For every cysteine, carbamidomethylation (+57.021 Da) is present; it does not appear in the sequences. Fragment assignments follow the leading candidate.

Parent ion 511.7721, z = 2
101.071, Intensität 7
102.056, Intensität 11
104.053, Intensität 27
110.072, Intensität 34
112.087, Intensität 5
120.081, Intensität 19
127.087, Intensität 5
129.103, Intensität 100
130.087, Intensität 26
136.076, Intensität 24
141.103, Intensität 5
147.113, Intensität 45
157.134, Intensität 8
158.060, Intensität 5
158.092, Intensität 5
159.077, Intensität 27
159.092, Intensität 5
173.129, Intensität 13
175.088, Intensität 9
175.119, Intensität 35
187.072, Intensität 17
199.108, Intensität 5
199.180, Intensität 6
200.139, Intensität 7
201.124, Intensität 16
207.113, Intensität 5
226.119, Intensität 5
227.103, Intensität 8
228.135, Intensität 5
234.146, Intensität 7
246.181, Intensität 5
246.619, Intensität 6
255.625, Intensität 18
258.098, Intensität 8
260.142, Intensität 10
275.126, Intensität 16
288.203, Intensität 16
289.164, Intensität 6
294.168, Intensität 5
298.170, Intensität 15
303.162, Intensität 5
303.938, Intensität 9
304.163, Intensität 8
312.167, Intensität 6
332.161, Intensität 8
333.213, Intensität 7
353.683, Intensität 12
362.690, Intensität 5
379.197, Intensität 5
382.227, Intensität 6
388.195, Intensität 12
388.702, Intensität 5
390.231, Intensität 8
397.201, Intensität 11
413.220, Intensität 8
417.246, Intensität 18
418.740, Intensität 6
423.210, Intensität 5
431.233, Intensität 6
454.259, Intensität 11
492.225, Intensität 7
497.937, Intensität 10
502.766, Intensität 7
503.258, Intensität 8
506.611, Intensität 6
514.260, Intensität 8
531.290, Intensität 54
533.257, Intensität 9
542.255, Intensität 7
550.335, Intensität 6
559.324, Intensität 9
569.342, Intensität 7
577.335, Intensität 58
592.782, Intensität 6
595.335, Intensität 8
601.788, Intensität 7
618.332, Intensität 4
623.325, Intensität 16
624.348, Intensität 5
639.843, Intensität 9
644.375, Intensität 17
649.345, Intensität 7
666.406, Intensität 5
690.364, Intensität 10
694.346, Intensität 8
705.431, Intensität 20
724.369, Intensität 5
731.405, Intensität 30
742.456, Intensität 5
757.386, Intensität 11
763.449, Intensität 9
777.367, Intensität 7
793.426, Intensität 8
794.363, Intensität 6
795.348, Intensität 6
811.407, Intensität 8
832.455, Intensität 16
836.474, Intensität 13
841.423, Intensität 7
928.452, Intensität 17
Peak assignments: {"104.053": "immonium M", "120.081": "immonium F", "129.103": "y1-H2O", "130.087": "y1-NH3", "147.113": "y1", "159.077": "a2", "187.072": "b2", "246.181": "y2", "332.161": "internal PFS", "333.213": "y3", "418.740": "y7++", "431.233": "internal PFSV", "454.259": "y8++", "502.766": "parent-H2O++", "503.258": "parent-NH3++", "559.324": "y5-H2O", "577.335": "y5", "705.431": "y6", "777.367": "b7", "836.474": "y7"}
Putative peptide: DAMKPFSVK - 0.99
Modifications: none | Calculated monoisotopic mass: 1021.5267 Da | Precursor error: +2.9 ppm | Share of listed intensity explained: 35% | Backbone bonds with an ion: 7 of 8 | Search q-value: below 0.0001 | Protein: Cysteine--tRNA ligase, cytoplasmic (Cars1, Q9ER72)

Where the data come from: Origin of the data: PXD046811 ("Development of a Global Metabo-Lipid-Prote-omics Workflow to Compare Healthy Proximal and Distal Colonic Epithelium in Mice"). The sample analysed here came from Mus musculus. Sample conditions: genotype: wild type; health: healthy. Digestion was done with trypsin. Instrument: Q Exactive HF-X; fragmentation: HCD.